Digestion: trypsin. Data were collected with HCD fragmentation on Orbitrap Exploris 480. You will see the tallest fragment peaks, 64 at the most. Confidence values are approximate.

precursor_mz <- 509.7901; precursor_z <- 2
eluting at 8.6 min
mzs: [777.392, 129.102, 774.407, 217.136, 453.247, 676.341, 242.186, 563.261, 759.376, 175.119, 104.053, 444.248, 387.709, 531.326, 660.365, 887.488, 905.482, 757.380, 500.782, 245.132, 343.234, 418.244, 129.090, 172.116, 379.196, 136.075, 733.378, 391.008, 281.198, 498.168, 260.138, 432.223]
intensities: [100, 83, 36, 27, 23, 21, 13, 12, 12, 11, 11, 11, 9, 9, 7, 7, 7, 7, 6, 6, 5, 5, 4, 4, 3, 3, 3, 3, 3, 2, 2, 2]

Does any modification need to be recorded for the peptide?
No reportable modification.

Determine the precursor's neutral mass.
1017.566 Da, the result of (m/z minus 1.00728) times 2.

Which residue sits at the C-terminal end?
Arginine, symbol R.

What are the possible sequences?
IKTIMQER, 0.99

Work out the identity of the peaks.
104.05 = immonium M, 175.12 = y1, 217.14 = internal IM-CO, 242.19 = b2, 245.13 = internal IM, 343.23 = b3, 432.22 = y3, 453.25 = y7 2+, 500.78 = precursor-H2O 2+, 563.26 = y4, 676.34 = y5, 759.38 = y6-H2O, 777.39 = y6, 905.48 = y7

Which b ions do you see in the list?
b2 and b3.

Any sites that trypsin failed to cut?
Yes; the enzyme missed 1, after K2.